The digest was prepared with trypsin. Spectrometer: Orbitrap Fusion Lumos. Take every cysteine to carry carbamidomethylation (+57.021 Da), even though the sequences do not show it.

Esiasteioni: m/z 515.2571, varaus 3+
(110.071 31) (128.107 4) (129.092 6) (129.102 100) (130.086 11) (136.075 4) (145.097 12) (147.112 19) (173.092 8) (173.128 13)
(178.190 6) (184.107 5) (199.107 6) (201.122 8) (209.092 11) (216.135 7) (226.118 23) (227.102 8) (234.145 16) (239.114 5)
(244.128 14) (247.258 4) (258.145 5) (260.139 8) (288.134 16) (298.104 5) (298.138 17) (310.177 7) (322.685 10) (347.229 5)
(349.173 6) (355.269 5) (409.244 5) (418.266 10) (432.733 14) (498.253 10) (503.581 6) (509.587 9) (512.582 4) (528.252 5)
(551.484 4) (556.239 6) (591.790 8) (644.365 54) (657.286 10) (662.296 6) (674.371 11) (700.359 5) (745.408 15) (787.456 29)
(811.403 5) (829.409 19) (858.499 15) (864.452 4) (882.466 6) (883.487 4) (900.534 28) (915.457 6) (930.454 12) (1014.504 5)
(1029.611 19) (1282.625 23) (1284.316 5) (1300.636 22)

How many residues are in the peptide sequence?
It has 13 residues.

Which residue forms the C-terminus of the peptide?
Lysine, symbol K.

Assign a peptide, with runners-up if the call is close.
DKTWMHTPEALSK
Probability: 99%

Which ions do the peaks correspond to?
110.07: imm H; 129.10: y1-H2O; 130.09: y1-NH3; 147.11: y1; 173.09: b3 2+; 199.11: internal TP; 201.12: y4-NH3 2+; 216.14: a2; 226.12: b2-H2O; 227.10: b2-NH3; 234.15: y2; 239.11: internal HT; 244.13: b2; 260.14: internal TW-CO; 288.13: internal TW; 298.14: internal PEA; 322.69: y6 2+; 347.23: y3; 418.27: y4; 432.73: y8-H2O 2+; 498.25: y9-H2O 2+; 509.59: precursor-NH3 3+; 591.79: y10-NH3 2+; 644.37: y6; 662.30: b5; 745.41: y7; 864.45: y8-H2O; 882.47: y8; 1282.63: y11-H2O; 1300.64: y11

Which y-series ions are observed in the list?
y1, y2, y3, y4, y6, y7, y8 and y11.